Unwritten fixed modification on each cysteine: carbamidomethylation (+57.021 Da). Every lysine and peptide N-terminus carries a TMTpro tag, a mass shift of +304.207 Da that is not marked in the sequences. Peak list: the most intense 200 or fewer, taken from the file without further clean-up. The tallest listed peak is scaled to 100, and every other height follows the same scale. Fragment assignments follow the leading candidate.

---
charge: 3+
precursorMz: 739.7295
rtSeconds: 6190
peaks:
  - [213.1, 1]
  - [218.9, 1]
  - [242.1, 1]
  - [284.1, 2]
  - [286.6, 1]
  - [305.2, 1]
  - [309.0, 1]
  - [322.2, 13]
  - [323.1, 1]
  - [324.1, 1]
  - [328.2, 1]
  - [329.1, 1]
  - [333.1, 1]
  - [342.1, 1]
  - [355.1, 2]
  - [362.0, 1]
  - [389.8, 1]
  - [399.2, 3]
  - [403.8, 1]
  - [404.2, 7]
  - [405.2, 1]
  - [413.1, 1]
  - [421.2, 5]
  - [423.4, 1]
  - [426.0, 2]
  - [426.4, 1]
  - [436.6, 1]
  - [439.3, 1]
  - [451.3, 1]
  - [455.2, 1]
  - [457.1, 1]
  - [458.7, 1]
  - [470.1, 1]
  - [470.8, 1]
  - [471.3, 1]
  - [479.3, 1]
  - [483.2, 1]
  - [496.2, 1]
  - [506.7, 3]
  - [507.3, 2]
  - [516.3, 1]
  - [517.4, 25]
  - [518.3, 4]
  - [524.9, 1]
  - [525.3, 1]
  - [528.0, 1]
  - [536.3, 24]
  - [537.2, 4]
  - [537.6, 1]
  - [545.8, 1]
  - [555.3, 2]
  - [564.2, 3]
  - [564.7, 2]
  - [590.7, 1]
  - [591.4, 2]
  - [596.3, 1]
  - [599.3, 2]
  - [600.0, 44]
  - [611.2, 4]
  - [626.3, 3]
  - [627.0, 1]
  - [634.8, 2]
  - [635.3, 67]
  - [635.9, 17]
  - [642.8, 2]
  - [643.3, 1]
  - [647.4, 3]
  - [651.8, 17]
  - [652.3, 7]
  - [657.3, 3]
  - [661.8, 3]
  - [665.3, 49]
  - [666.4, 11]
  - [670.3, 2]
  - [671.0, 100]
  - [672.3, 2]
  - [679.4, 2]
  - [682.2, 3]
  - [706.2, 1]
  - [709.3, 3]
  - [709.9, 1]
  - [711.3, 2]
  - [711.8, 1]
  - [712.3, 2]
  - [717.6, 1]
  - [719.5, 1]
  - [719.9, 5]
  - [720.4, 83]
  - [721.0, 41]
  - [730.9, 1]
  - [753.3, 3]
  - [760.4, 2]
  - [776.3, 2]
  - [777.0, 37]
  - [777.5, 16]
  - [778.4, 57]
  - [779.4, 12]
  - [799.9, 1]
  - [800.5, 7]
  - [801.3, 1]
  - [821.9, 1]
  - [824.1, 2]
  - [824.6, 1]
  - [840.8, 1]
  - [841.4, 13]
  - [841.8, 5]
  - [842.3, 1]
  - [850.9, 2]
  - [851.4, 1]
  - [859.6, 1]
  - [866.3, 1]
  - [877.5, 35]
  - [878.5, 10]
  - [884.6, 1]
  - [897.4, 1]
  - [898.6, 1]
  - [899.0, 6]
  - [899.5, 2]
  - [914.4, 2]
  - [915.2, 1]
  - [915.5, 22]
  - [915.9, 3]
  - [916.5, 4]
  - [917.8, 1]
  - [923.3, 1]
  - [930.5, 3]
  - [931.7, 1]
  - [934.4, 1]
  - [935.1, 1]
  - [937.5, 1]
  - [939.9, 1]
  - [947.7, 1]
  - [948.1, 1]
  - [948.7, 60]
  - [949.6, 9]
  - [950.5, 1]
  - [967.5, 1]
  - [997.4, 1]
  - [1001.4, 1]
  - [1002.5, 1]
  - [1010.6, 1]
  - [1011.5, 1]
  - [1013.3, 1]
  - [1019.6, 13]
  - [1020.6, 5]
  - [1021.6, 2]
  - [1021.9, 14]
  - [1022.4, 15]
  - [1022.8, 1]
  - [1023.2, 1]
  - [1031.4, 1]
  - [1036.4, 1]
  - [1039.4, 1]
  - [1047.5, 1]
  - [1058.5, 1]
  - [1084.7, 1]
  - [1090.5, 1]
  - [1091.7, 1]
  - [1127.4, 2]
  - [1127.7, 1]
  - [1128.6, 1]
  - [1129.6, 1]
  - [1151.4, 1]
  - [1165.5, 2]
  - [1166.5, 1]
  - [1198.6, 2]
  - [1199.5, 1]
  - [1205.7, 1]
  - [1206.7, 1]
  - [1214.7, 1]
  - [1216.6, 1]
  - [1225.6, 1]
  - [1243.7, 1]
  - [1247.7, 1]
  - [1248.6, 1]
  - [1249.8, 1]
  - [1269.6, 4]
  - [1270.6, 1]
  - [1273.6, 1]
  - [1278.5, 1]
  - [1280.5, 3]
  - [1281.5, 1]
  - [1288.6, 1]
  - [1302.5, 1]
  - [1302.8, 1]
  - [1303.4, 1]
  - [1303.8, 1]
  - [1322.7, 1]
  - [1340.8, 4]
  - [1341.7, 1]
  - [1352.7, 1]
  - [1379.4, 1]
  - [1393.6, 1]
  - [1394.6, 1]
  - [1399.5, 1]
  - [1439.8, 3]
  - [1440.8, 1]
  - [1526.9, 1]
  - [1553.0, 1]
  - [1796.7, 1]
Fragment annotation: 322.2 [y2], 421.2 [y3], 506.7 [b7^2], 517.4 [b2], 536.3 [y4], 537.2 [y4 iso1], 600.0 [b9^2], 626.3 [b10-18^2], 635.3 [b10^2], 642.8 [y12-18^2], 647.4 [y5-18], 651.8 [y12^2], 661.8 [b11-18^2], 665.3 [y5], 666.4 [y5 iso1], 671.0 [b11^2], 709.3 [y13^2], 720.4 [b12^2], 777.0 [b13^2], 778.4 [y6], 779.4 [y6 iso1], 800.5 [b5], 801.3 [b5 iso1], 841.4 [b14^2], 850.9 [y16^2], 877.5 [y7], 878.5 [y7 iso1], 915.5 [b6], 930.5 [y8-18], 948.7 [b16^2], 1019.6 [y9], 1020.6 [y9 iso1], 1022.4 [b17^2], 1269.6 [b10], 1270.6 [b10 iso1], 1340.8 [b11], 1341.7 [b11 iso1], 1439.8 [b12], 1440.8 [b12 iso1]
Shortlist:
* VLPGEDPDAAAVLEDVFR (very high)
Monoisotopic mass: 2216.1650 Da
Precursor error: +0.8 ppm
Intensity explained: 73%
Bonds covered: 13 of 17
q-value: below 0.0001
Measured neutral mass: 2216.167 Da
Residues whose order the peaks leave open: V1-L2, P3-E5, D8-A9

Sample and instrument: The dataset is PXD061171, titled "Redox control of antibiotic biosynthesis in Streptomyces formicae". The sample was sourced from Streptomyces formicae. Sample conditions: material: whole-cell biomass; medium: SFM agar; time: 5 days growth. Enzyme: trypsin. Note that the data were acquired on Orbitrap Eclipse with CID fragmentation. Fragments were measured at unit resolution, so match them within 0.5 m/z.